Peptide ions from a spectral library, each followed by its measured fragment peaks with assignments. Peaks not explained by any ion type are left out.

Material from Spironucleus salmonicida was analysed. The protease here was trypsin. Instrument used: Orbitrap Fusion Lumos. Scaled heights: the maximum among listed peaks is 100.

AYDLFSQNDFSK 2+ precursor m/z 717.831
120.080 [5] [immonium F]
129.102 [3] [y1-H2O]
136.075 [24] [immonium Y]
147.112 [4] [y1]
207.112 [55] [a2]
216.097 [23] [int(SQ)]
234.143 [7] [y2]
235.107 [36] [b2]
243.107 [7] [int(QN)]
279.096 [16] [int(YD)]
350.133 [100] [b3]
381.210 [13] [y3]
435.222 [7] [a4]
445.164 [6] [int(SQND)]
463.218 [5] [b4]
496.237 [14] [y4]
610.280 [20] [b5]
720.326 [5] [y6-H2O]
721.311 [7] [y6-NH3]
808.347 [4] [b7-NH3]
825.370 [84] [b7]
955.417 [5] [y8-NH3]
972.438 [65] [y8]
1085.524 [17] [y9]
1200.547 [33] [y10]
Conf.: firm, 99%

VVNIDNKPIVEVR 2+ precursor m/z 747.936
171.148 [15] [a2]
175.118 [8] [y1]
199.143 [13] [b2]
200.138 [11] [int(NI-CO)]
214.117 [4] [int(VN)]
228.133 [7] [int(NI)]
229.117 [1] [int(ID)]
243.144 [3] [int(NK)]
274.186 [26] [y2]
313.185 [35] [b3]
327.201 [2] [int(VNI)]
343.160 [7] [int(NID)]
358.171 [3] [int(DNK)]
398.275 [7] [a4]
403.228 [7] [y3]
426.269 [3] [b4]
439.254 [1] [int(PIVE)]
442.227 [2] [int(VNID)]
457.203 [1] [int(NIDN)]
477.789 [2] [y8++]
502.298 [5] [y4]
535.300 [4] [y9++]
541.294 [6] [b5]
591.843 [12] [y10++]
640.350 [7] [y11-NH3++]
648.863 [29] [y11++]
698.397 [11] [y12++]
712.432 [100] [y6]
739.419 [8] [p-NH3++]
783.430 [4] [b7]
840.526 [12] [y7]
937.545 [3] [y8-NH3]
938.545 [4] [y8-NH3 isotope]
954.569 [35] [y8]
1051.590 [1] [y9-H2O]
1052.571 [9] [y9-NH3]
1069.594 [59] [y9]
1182.678 [13] [y10]
1221.679 [4] [b11]
1279.699 [6] [y11-NH3]
1296.720 [22] [y11]
Conf.: firm, 99%

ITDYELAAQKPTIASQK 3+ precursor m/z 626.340
129.102 [9] [y1-H2O]
136.076 [15] [immonium Y]
187.144 [42] [a2]
197.128 [4] [b2-H2O]
215.139 [23] [b2]
251.103 [18] [int(DY-CO)]
258.145 [6] [y2-NH3]
275.171 [5] [y2]
279.097 [6] [int(DY)]
293.113 [16] [int(YE)]
312.157 [12] [b3-H2O]
330.165 [6] [b3]
362.203 [19] [y3]
383.228 [5] [int(PTIA)]
406.197 [10] [int(YEL)]
408.140 [27] [int(DYE)]
433.240 [17] [y4]
509.188 [17] [int(TDYE)]
521.223 [6] [int(DYEL)]
536.311 [8] [y10++]
571.830 [17] [y11++]
622.268 [8] [b5]
628.371 [27] [y12++]
692.893 [21] [y13++]
726.411 [6] [y7-H2O]
744.425 [100] [y7]
774.424 [31] [y14++]
831.941 [55] [y15++]
832.439 [69] [y15++ isotope]
872.520 [31] [y8]
882.462 [59] [y16++]
882.964 [74] [y16++ isotope]
983.553 [8] [y9-NH3]
1000.578 [25] [y9]
1071.615 [52] [y10]
1142.654 [53] [y11]
1255.744 [16] [y12]
Conf.: firm, 99%